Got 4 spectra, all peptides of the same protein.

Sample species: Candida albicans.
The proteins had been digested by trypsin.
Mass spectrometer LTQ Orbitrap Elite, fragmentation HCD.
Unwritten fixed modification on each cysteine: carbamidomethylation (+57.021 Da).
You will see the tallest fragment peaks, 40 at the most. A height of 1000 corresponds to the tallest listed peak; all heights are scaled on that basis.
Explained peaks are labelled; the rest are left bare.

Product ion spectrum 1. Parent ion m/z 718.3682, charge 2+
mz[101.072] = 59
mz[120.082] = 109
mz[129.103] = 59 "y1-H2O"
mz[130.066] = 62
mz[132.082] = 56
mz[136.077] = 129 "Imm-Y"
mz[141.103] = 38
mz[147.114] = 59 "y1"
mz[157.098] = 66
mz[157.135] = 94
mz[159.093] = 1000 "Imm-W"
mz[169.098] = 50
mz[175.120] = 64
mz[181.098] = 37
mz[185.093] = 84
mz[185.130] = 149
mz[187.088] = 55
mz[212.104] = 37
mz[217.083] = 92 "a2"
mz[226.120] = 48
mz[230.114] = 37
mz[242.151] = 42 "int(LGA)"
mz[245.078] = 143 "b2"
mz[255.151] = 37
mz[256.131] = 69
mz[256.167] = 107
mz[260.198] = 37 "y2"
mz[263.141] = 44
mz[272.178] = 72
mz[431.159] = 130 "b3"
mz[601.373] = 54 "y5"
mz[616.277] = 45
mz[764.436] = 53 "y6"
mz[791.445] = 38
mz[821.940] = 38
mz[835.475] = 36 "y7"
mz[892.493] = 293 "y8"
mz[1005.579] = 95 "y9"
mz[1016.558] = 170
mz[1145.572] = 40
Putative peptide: DEWLGAYNNLLK [high, 99%]

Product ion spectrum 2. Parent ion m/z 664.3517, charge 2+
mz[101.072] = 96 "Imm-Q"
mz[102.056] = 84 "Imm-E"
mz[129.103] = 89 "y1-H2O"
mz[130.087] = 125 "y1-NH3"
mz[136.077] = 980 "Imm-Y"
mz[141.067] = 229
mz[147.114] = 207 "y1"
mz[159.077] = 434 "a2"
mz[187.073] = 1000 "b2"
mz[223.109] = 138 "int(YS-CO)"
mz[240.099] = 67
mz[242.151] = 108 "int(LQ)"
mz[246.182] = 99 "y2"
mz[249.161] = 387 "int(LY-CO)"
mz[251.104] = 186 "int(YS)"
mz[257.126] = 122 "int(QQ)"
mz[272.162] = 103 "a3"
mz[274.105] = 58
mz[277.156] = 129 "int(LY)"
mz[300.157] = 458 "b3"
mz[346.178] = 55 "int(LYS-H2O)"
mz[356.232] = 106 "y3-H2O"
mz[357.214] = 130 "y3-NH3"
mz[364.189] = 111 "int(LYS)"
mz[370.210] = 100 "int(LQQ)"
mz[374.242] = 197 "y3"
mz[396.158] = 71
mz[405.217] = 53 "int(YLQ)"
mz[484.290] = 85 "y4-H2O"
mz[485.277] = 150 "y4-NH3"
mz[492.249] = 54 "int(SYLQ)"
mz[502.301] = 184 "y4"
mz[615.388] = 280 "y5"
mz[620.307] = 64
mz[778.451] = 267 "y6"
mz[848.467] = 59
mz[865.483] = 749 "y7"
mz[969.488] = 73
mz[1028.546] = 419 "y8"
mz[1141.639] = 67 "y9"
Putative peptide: GELYSYLQQVK [high, 99%]

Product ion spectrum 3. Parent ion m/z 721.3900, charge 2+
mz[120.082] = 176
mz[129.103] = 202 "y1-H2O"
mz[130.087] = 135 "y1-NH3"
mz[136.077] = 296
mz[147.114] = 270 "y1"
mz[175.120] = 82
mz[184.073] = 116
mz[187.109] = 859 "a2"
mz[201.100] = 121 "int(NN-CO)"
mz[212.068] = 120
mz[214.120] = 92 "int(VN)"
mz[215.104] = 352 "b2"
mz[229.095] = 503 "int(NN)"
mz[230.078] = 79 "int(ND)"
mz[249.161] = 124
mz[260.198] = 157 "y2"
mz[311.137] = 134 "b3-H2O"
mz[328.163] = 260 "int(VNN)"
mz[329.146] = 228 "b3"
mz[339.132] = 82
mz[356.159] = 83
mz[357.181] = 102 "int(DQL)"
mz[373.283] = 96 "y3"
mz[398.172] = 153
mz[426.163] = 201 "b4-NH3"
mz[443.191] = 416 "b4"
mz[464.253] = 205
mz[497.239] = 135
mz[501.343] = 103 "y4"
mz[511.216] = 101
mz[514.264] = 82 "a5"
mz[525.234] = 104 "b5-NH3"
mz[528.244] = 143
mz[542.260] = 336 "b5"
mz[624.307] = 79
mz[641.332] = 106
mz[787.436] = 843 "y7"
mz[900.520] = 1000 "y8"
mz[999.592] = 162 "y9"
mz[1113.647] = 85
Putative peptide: DVNNVIGNDQLLK [high, 99%]

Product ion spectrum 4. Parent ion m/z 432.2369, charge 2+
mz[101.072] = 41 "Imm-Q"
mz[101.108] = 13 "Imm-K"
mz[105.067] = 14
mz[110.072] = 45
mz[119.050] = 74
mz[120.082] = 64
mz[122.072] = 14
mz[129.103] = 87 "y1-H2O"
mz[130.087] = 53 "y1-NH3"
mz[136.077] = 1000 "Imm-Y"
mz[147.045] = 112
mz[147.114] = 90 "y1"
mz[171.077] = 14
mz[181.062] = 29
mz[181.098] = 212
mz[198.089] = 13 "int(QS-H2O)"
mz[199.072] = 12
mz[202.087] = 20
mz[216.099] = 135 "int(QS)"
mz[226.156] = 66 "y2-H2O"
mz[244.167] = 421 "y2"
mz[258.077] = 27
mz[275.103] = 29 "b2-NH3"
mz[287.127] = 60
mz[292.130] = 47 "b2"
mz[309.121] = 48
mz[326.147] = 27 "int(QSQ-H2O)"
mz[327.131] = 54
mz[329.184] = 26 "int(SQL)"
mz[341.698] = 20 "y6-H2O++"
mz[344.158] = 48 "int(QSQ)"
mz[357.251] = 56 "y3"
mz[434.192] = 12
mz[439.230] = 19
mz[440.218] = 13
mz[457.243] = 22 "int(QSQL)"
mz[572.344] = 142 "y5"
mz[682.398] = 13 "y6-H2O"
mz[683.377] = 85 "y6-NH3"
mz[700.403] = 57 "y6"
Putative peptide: YQSQLPK [high, 99%]

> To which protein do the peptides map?
Carnitine O-acetyltransferase, mitochondrial (CAT2, Q5AMQ5).

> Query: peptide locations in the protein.
YQSQLPK (42-48), DVNNVIGNDQLLK (137-149), GELYSYLQQVK (236-246), DEWLGAYNNLLK (265-276).

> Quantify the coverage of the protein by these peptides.
Residues covered: 43; residues in the protein: 632; coverage: 7%.